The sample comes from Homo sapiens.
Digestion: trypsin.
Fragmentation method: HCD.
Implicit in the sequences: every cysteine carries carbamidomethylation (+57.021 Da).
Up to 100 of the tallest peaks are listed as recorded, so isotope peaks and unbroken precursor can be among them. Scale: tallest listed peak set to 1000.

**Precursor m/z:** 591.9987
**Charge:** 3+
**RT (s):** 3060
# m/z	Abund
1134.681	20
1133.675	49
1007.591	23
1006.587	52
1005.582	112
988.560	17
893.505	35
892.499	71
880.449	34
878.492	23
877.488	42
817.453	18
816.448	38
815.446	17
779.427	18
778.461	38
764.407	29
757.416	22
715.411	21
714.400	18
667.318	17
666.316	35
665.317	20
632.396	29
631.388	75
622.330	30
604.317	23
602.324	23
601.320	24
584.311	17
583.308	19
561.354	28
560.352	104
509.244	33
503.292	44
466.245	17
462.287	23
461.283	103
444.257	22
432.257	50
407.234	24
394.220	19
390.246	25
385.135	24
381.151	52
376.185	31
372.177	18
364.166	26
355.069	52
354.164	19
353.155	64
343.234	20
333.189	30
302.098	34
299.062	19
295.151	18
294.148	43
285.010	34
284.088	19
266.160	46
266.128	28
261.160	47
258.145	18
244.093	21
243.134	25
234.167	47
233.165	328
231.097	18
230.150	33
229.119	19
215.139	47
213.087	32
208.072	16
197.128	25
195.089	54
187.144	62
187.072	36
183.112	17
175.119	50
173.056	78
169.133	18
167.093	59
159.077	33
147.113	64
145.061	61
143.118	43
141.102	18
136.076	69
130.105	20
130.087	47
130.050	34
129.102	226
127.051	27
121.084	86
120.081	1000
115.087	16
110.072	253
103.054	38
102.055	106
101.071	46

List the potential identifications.
FLDAGHKLNFAVASRK
Match confidence: 99%

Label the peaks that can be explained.
147.113: y1
390.246: y3
461.283: y4
560.352: y5
631.388: y6
778.461: y7
892.499: y8
1005.582: y9
503.292: y9^2
1133.675: y10
757.416: y14^2
261.160: b2
376.185: b3
129.102: y1-H2O
130.087: y1-NH3
444.257: y4-NH3
988.560: y9-NH3
233.165: a2
159.077: int AS
167.093: int GH-CO
187.072: int DA
195.089: int GH
229.119: int LD
244.093: int DAG
258.145: int VAS
266.160: int HK
381.151: int DAGH
394.220: int AGHK
110.072: imm H
120.081: imm F
121.084: imm F M+1
130.105: y1-H2O M+1
234.167: a2 M+1
462.287: y4 M+1
561.354: y5 M+1
632.396: y6 M+1
893.505: y8 M+1
1006.587: y9 M+1
1007.591: y9 M+2
1134.681: y10 M+1

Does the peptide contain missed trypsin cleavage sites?
Count: 2. Location: after K7 and R15.